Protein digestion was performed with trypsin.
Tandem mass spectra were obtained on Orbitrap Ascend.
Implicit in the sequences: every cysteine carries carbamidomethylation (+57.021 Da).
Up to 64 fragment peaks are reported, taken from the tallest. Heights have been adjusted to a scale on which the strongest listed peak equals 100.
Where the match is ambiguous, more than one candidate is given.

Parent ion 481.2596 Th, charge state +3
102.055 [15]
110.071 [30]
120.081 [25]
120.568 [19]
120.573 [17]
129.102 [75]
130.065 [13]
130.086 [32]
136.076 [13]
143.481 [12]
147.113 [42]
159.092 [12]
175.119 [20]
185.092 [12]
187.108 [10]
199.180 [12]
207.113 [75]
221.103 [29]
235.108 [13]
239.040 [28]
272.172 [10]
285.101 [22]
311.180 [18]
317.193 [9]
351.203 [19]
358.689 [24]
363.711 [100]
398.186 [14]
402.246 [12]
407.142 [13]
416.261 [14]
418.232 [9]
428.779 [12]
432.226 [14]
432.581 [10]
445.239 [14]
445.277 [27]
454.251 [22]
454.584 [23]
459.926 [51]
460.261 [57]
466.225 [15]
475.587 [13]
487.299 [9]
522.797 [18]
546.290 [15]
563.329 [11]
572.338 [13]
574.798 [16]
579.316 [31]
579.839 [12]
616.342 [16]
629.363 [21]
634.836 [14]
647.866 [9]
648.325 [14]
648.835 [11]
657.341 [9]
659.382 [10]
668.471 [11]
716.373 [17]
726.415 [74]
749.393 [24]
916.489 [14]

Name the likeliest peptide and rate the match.
M(+15.99)HIKSIHLDGFK
Match confidence: 0.99

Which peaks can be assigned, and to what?
* 110.071 = imm. H
* 120.081 = imm. F
* 129.102 = y1-H2O
* 130.086 = y1-NH3
* 147.113 = y1
* 221.103 = b2-CH4SO
* 285.101 = b2
* 351.203 = y3
* 358.689 = y6²⁺
* 398.186 = b3
* 432.226 = b7²⁺
* 459.926 = prec-CH4SO³⁺
* 460.261 = prec-CH4SO³⁺ isotope
* 466.225 = y4
* 475.587 = prec-NH3³⁺
* 522.797 = y9²⁺
* 546.290 = b9²⁺
* 574.798 = b10²⁺
* 579.316 = y5
* 647.866 = y11²⁺
* 648.325 = b11²⁺
* 716.373 = y6
* 916.489 = y8

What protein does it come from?
Mitotic chromosome and X-chromosome-associated protein mix-1 (mix-1, Q09591), residues 1 to 12.

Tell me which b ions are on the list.
b2, b3, b7, b9, b10 and b11.

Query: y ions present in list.
y1, y3, y4, y5, y6, y8, y9 and y11.

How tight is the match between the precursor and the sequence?
Since the calculated m/z is 481.2589, the error works out to +1.5 ppm.